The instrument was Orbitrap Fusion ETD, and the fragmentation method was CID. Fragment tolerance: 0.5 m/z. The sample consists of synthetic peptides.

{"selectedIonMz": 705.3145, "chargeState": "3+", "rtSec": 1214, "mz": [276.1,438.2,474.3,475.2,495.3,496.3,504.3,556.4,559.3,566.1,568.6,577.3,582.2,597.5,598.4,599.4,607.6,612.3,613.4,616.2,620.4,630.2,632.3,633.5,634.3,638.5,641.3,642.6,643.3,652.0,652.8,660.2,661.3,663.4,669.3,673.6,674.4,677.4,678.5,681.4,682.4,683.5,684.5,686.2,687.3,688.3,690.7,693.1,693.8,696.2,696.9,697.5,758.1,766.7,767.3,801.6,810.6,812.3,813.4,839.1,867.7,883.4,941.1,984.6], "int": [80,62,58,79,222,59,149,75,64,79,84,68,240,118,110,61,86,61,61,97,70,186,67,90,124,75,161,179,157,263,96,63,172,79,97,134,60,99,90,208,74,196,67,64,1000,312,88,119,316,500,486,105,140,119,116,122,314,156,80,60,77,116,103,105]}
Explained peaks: 438.2 [y4], 495.3 [y5], 582.2 [y6], 681.4 [y7], 984.6 [y10], 693.8 [y14(2+)], 616.2 [b13(2+)], 652.0 [b14(2+)], 767.3 [b16(2+)], 810.6 [b17(2+)], 839.1 [b18(2+)], 867.7 [b19(2+)], 941.1 [b20(2+)], 663.4 [y7-H2O], 758.1 [b16-H2O(2+)], 801.6 [b17-H2O(2+)], 607.6 [y12(2+) or b13-H2O(2+)], 812.3 [y8 or b9-H2O], 883.4 [y9 or b10-H2O], 496.3 [y5 iso1], 682.4 [y7 iso1]
Candidate peptides:
- ASASGHMSTAQTTAMVSGGM[Oxidation]SK, probability 0.99
Molecular formula: C82H140N26O33S3
Mass error: -1.0 ppm
Share of listed intensity explained: 33%
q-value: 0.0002
Order not shown by the fragments: A1-S8, T9-T12, S21-K22